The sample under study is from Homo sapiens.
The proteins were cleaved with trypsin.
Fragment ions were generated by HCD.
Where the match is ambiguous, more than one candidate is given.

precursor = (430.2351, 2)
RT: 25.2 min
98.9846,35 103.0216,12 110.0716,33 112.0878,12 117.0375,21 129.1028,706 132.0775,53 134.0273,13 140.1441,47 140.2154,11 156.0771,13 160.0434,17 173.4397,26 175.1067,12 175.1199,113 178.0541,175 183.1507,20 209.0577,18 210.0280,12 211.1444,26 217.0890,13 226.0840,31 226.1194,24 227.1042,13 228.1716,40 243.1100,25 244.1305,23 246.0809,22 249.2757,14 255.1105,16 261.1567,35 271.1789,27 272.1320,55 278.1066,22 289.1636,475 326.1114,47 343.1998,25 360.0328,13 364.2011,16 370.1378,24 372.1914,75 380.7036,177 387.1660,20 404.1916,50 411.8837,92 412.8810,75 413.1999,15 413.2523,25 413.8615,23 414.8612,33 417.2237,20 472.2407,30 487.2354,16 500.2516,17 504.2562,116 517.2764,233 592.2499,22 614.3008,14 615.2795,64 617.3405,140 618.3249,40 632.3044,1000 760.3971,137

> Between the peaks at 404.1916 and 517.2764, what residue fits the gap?
The gap is 113.0848, which matches leucine or isoleucine (L/I), residue mass 113.0841.

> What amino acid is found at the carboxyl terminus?
R, arginine.

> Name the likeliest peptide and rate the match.
VKDLDNR (99%)

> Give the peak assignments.
175.1199  y1 +R
289.1636  y2 +N
404.1916  y3 +D
517.2764  y4 +L
632.3044  y5 +D
760.3971  y6 +K
380.7036  y6^2+
228.1716  b2 +VK
343.1998  b3 +D
387.1660  y3-NH3
500.2516  y4-NH3
615.2795  y5-NH3
372.1914  y6-NH3^2+
211.1444  b2-NH3
244.1305  internal KD
472.2407  internal KDLD
112.0878  immonium R-NH3

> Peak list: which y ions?
y1, y2, y3, y4, y5 and y6.

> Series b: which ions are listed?
b2 and b3.

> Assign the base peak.
The m/z 632.3044 peak is y5, meaning the last 5 residues (DLDNR), charge 1+.